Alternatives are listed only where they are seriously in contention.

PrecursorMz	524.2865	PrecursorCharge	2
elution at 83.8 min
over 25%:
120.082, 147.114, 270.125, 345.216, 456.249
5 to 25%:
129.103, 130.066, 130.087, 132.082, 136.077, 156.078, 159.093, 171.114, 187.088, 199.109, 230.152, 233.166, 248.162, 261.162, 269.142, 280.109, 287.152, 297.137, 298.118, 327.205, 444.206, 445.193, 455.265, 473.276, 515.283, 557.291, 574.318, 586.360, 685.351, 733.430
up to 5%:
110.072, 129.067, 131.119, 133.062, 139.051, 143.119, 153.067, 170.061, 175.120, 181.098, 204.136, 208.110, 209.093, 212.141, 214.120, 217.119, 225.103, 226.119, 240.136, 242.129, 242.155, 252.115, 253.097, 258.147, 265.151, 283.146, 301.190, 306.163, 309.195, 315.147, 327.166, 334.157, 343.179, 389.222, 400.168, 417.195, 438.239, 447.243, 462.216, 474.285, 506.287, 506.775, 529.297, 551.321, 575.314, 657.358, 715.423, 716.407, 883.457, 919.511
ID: QWFLQPTK
Reliability: firm, 99%
Alternatives: none
Modified residues: none
Chemical formula: C51H74N12O12
Monoisotopic mass: 1046.5549 Da
Share of listed intensity explained: 74%
Precursor neutral mass: 1046.558 Da
Cleavage: one end was not made by the enzyme
Assigned peaks:
  120.082 immonium F
  345.216 y3
  456.249 y4-17
  147.114 y1
  733.430 y6
  248.162 y2
  685.351 b5-18
  297.137 b2-18
  129.103 y1-18
  444.206 b3-18
  287.152 a2
  557.291 b4-18
  455.265 y4-18
  130.087 y1-17
  586.360 y5
  445.193 b3-17
  233.166 internal-FL-28
  199.109 internal-PT
  171.114 internal-PT-28
  159.093 immonium W
  298.118 b2-17
  327.205 y3-18
  515.283 precursor-18^2
  230.152 y2-18
  473.276 y4
  261.162 internal-FL
  315.147 b2
  389.222 internal-FLQ
  181.098 internal-PT-18
  462.216 b3
  334.157 internal-WF
  919.511 y7
  716.407 y6-17
  327.166 internal-QPT
  306.163 internal-WF-28
  883.457 b7-18
  715.423 y6-18
  447.243 internal-WFL
  226.119 internal-QP

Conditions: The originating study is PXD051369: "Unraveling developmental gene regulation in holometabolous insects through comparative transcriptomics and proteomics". The sample was taken from Bombyx mori. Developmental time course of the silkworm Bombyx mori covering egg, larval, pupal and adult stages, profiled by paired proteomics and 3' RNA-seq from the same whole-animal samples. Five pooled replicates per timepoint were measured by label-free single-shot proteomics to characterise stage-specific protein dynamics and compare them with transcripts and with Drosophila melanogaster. Conditions of this sample: material: whole animal; time: egg, freshly laid (white); stage: egg. Enzyme used for proteolysis: trypsin. Acquisition details: instrument Orbitrap Exploris 480, fragmentation HCD.